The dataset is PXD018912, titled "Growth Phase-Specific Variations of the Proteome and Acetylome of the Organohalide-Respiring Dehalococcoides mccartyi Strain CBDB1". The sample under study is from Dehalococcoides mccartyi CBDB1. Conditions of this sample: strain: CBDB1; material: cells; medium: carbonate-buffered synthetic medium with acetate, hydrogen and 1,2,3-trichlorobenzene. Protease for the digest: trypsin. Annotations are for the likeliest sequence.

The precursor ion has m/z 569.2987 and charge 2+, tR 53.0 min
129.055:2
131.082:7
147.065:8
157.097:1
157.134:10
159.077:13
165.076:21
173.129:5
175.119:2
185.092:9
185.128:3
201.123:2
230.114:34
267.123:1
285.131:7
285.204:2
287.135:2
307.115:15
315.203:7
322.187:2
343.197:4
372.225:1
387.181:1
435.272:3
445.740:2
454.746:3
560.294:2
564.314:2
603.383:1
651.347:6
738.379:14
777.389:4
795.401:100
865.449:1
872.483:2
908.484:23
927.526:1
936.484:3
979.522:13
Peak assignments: y1+ +R = 175.12, y2+ +F = 322.19, y3+ +L = 435.27, y4+ +E = 564.31, y5+ +S = 651.35, y6+ +S = 738.38, y7+ +G = 795.40, y8+ +I = 908.48, y8++ = 454.75, y9+ +A = 979.52, b2+ +SA = 159.08, b3+ +A = 230.11, b4+ +I = 343.20, y7-H2O+ = 777.39, y8-H2O++ = 445.74, a2+ = 131.08, a4+ = 315.20, precursor-H2O++ = 560.29, int AI-CO = 157.13, int AI = 185.13
Proposed peptides:
#1 SAAIGSSELFR - confident
PTMs: none; Intensity explained: 75%; Bonds covered: 9 of 10; Organism: Dehalococcoides mccartyi; Order taken from the database: S1-A2